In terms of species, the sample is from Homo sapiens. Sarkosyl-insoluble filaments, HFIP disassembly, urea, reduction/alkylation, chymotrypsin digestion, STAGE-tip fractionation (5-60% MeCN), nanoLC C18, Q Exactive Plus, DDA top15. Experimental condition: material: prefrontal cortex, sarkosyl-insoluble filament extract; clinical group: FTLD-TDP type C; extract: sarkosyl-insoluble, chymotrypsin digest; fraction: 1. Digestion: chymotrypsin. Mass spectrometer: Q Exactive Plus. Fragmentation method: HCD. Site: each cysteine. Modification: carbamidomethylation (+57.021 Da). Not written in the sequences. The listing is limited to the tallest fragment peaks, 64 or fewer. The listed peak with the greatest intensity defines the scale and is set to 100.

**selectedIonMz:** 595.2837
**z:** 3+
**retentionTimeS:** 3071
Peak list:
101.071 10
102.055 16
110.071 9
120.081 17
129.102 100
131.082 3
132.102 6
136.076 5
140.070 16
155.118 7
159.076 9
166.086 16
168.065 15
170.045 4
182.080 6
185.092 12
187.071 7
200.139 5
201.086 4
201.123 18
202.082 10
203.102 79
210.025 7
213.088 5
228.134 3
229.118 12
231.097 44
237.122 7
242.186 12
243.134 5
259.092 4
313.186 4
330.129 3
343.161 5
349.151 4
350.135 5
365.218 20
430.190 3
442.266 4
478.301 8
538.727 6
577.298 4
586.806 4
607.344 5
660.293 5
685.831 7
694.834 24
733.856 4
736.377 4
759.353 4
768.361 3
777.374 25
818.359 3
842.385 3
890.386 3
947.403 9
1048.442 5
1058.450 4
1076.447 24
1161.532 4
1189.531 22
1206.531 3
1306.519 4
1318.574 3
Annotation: 166.09: y1 | 237.12: y2 | 365.22: y3 | 478.30: y4 | 607.34: y5 | 736.38: y6 | 733.86: y13++ | 777.37: y14++ | 231.10: b2 | 890.39: b8 | 1048.44: b10 | 1306.52: b12 | 768.36: y14-H2O++ | 213.09: b2-H2O | 203.10: a2 | 330.13: int(AEE) | 442.27: int(EIKA) | 102.06: immonium E | 120.08: immonium F
Assignment: TESEDRTASAEEIKAF 0.99
Modified residues: none; Chemical formula: C74H118N20O31; Precursor mass error: +1.2 ppm; Backbone bonds with an ion: 9 of 15; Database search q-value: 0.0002; Observed mass: 1782.829 Da; Residues the ladder does not order: T1-E2, E4-A8, S9-A10